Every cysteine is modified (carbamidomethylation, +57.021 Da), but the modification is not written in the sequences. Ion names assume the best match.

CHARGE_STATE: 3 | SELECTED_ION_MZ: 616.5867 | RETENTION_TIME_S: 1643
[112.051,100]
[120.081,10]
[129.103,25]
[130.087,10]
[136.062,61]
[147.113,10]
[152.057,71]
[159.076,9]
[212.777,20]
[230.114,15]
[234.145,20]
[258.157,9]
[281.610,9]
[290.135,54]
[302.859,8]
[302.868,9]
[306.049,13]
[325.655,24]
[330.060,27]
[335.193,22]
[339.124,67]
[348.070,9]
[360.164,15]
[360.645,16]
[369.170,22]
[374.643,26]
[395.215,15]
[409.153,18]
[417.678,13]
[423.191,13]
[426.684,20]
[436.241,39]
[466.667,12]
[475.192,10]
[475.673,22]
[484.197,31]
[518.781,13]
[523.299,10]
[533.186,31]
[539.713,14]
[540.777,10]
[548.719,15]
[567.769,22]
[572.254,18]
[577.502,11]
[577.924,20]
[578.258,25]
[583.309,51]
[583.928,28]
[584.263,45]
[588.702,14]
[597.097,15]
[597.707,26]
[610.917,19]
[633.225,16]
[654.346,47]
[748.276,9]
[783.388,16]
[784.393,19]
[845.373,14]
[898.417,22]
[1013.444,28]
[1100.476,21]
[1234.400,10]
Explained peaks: 147.113 -> y1+ +K | 234.145 -> y2+ +S | 335.193 -> y3+ +T | 436.241 -> y4+ +T | 583.309 -> y5+ +F | 654.346 -> y6+ +A | 783.388 -> y7+ +E | 898.417 -> y8+ +D | 1013.444 -> y9+ +D | 1100.476 -> y10+ +S | 258.157 -> b2+ +RT | 395.215 -> b3+ +H | 281.610 -> b4++ +S[+79.9663] | 339.124 -> b5++ +D | 748.276 -> b6+ +A | 374.643 -> b6++ | 475.673 -> b8++ +SD | 533.186 -> b9++ +D | 597.707 -> b10++ +E | 633.225 -> b11++ +A | 129.103 -> y1-H2O+ | 130.087 -> y1-NH3+ | 290.135 -> b5-H3PO4++ | 325.655 -> b6-H3PO4++ | 369.170 -> b7-H3PO4++ | 409.153 -> b7-H2O++ | 426.684 -> b8-H3PO4++ | 466.667 -> b8-H2O++ | 484.197 -> b9-H3PO4++ | 548.719 -> b10-H3PO4++ | 588.702 -> b10-H2O++ | 583.928 -> precursor-H3PO4+++ | 610.917 -> precursor-NH3+++ | 159.076 -> internal AS | 120.081 -> imm(F) | 584.263 -> precursor-H3PO4+++ isotope
Likeliest peptide: RTHS[+79.9663]DASDDEAFTTSK - very high, 99%
Modifications: phosphorylation on S4 | Monoisotopic mass: 1846.7371 Da | Matched intensity: 59% | Bonds covered: 14 of 15 | Protein match: Rho GTPase-activating protein 5 (ARHGAP5, Q13017) | Location: 1170-1185 | Taxon: Homo sapiens | Observed mass: 1846.738 Da | Residues the ladder does not order: R1-T2

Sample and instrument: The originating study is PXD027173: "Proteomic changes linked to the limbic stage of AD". Derived from Homo sapiens. Experimental condition: material: brain tissue, entorhinal cortex; clinical group: Alzheimer's disease (Braak stage III-IV); extract: Fe(III)-IMAC phosphopeptide enrichment. Proteins were proteolysed with trypsin. Peptides were fragmented with HCD and the spectra were recorded on Q Exactive HF.